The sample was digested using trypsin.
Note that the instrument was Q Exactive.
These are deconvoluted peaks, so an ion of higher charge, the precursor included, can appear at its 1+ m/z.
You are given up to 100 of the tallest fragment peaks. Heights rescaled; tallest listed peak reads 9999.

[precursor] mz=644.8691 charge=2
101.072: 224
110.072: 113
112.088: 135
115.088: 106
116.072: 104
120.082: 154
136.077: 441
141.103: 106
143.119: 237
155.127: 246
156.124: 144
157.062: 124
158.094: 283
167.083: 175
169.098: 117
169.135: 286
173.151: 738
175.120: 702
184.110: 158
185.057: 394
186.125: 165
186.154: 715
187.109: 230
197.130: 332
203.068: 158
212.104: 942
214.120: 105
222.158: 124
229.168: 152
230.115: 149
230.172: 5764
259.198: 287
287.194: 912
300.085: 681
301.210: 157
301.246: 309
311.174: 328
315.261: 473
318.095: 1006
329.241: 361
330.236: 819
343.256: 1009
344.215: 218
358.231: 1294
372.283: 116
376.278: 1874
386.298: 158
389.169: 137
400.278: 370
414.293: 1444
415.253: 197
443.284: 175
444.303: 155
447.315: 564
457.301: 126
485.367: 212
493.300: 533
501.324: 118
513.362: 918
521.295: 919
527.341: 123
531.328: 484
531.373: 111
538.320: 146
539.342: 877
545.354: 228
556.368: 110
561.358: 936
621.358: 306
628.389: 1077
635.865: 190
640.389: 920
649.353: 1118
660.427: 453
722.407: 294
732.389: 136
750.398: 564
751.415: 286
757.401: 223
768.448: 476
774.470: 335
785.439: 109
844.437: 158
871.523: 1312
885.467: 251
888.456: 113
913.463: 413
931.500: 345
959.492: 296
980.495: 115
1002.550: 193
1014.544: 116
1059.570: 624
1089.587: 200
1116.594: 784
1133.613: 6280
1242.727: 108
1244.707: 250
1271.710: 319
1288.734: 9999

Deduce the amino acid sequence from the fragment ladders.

For the precursor at m/z 644.8691 in charge state 2+, the neutral mass is 1287.724 Da.

The y ions, taken from the C-terminus, build up from water plus a proton (19.018):
y1 376.278: +357.260 = K(+229.16)
y2 539.342: +163.064 = Y
y3 640.389: +101.047 = T
y4 768.448: +128.059 = Q
y6 1002.550: +234.102 = a gap consistent with A + Y, or F + S, or H + P
End of the y ladder to MH+: 286.18 = G with the terminal +229.16

Beginning at a proton (1.007), read the b ions from the N-terminus:
b1 287.194: +286.187 = G with the terminal +229.16
b2 358.231: +71.037 = A
b3 521.295: +163.064 = Y
b4 649.353: +128.058 = Q
b5 750.398: +101.045 = T
b6 913.463: +163.065 = Y
Spacing between the final b ion and MH+ minus water: 357.26 = K(+229.16)

The peptide comes out as [TMT6plex]-GAYQTYK[TMT6plex], calculated mass 1287.723 Da.

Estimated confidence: very strong
Ions assigned: y1 376.278, y2 539.342, y3 640.389, y4 768.448, y6 1002.550, b1 287.194, b2 358.231, b3 521.295, b4 649.353, b5 750.398, b6 913.463, y4-NH3 751.415, b5-H2O 732.389, a1 259.198, a2 330.236, a3 493.300, a4 621.358, a5 722.407, a6 885.467, p-H2O++ 635.865, p 1288.734, imm Q 101.072, imm Y 136.077, intact tag 230.172